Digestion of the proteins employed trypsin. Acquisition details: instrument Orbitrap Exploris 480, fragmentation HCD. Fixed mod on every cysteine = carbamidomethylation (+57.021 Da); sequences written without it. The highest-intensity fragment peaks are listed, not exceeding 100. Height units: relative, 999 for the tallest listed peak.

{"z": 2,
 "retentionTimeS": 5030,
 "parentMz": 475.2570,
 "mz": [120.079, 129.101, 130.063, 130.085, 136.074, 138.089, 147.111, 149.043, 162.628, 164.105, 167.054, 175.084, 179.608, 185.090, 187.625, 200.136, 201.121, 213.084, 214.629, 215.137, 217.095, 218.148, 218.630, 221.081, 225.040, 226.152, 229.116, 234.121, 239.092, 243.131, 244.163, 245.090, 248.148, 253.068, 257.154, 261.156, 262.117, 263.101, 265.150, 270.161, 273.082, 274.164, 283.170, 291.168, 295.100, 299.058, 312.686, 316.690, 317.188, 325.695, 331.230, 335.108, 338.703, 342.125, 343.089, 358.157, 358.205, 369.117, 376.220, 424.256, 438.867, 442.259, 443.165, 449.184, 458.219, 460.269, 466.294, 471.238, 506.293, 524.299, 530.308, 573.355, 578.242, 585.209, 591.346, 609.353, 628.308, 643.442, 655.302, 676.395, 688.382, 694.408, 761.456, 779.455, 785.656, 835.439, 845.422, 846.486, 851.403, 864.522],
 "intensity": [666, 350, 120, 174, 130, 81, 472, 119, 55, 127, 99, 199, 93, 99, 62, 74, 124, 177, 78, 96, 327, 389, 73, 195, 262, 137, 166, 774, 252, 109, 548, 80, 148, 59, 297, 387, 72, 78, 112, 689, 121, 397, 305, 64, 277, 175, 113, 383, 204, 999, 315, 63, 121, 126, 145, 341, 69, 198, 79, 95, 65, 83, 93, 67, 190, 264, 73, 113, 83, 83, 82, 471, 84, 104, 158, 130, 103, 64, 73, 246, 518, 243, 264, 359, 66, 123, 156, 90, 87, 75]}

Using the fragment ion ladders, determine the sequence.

The precursor ion at m/z 475.2570 carries charge 2+, so its neutral mass is 948.499 Da.

The y series is read from the C-terminus and starts from water plus a proton (19.018):
y1 147.111: +128.093 = K
y2 218.148: +71.037 = A
y3 331.230: +113.082 = L/I
y4 460.269: +129.039 = E
y5 573.355: +113.086 = L/I
y6 688.382: +115.027 = D
y7 835.439: +147.057 = F
Last y -> MH+ (whole peptide): 114.07 = N

Assigned peptide NFDLELAK, theoretical mass 948.492 Da. The steps do not tell L from I, so the letters chosen there are not shown by the ladders.

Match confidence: 90%
Fragment annotation: 234.121 a2 | 120.079 F immonium | 688.382 y6 | 147.111 y1 | 573.355 y5 | 218.148 y2 | 129.101 y1-H2O | 358.157 int. DLE | 331.230 y3 | 460.269 y4 | 130.085 y1-NH3 | 201.121 y2-NH3 | 835.439 y7 | 471.238 int. DLEL | 442.259 y4-H2O | 245.090 b2-NH3 | 200.136 y2-H2O | 262.117 b2